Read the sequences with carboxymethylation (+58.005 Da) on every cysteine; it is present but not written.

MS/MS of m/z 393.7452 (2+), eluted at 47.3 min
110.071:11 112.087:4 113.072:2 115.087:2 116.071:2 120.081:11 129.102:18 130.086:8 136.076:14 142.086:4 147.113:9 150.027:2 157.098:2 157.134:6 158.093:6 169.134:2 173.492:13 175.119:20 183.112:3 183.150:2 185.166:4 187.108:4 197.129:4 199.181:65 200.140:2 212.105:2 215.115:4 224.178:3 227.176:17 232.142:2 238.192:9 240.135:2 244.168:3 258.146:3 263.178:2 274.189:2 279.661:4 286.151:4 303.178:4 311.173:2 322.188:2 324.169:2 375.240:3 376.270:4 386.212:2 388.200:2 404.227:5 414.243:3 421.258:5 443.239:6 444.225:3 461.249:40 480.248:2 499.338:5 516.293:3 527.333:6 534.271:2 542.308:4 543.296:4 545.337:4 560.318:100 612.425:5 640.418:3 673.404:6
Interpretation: LIVGTAGR (confidence 99%)
Molecular formula: C34H63N11O10 | Monoisotopic mass: 785.4759 Da | Error: -0.1 ppm | Matched intensity: 64% | Backbone bonds with an ion: 7 of 7 | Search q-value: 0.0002 | Taxon: Homo sapiens
Identified fragments: {"175.119": "y1 +R", "232.142": "y2 +G", "303.178": "y3 +A", "404.227": "y4 +T", "461.249": "y5 +G", "560.318": "y6 +V", "673.404": "y7 +I", "227.176": "b2 +LI", "158.093": "y1-17", "215.115": "y2-17", "286.151": "y3-17", "386.212": "y4-18", "443.239": "y5-18", "444.225": "y5-17", "542.308": "y6-18", "543.296": "y6-17", "199.181": "a2", "129.102": "int VG-28", "157.098": "int VG", "240.135": "int VGT-18", "258.146": "int VGT", "112.087": "imm R-17"}

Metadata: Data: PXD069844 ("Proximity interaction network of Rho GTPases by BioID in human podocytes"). Organism: Homo sapiens. Sample conditions: material: immortalized podocytes, streptavidin pulldown; treatment: BioID bait Cdc42; genotype: wild type. Peptides were produced with trypsin as the protease. What were the spectra measured on? Orbitrap Fusion.